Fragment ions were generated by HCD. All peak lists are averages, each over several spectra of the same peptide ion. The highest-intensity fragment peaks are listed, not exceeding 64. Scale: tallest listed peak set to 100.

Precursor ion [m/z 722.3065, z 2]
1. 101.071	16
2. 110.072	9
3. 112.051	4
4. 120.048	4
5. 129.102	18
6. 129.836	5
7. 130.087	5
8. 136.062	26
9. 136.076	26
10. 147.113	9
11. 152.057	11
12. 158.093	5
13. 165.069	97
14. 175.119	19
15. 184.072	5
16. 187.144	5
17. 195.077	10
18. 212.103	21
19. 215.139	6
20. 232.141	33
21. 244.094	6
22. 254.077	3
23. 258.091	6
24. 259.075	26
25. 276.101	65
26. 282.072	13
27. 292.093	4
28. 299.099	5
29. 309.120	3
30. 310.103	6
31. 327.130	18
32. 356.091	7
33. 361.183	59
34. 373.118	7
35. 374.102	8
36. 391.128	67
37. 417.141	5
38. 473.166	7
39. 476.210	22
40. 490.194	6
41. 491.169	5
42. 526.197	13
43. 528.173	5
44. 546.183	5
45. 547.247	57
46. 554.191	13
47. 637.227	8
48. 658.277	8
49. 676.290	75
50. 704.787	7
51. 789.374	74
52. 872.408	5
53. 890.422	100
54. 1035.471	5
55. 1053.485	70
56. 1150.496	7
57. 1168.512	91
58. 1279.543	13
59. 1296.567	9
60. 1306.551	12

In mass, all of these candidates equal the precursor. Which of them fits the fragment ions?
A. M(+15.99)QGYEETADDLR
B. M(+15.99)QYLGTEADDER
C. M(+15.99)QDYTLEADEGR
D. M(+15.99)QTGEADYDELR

C, M(+15.99)QDYTLEADEGR.

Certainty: confident, 99%
Peak labels:
101.071: imm. Q
120.048: a1
136.076: imm. Y
158.093: y1-NH3
175.119: y1
187.144: TL-CO internal
212.103: b2-CH4SO
215.139: TL internal
232.141: y2
244.094: QD internal
258.091: b2-H2O
259.075: b2-NH3
276.101: b2
327.130: b3-CH4SO
361.183: y3
373.118: b3-H2O
374.102: b3-NH3
391.128: b3
476.210: y4
490.194: b4-CH4SO
526.197: a4
547.247: y5
554.191: b4
637.227: b5-H2O
658.277: y6-H2O
676.290: y6
789.374: y7
872.408: y8-H2O
890.422: y8
1035.471: y9-H2O
1053.485: y9
1150.496: y10-H2O
1168.512: y10
1279.543: y11-NH3
1296.567: y11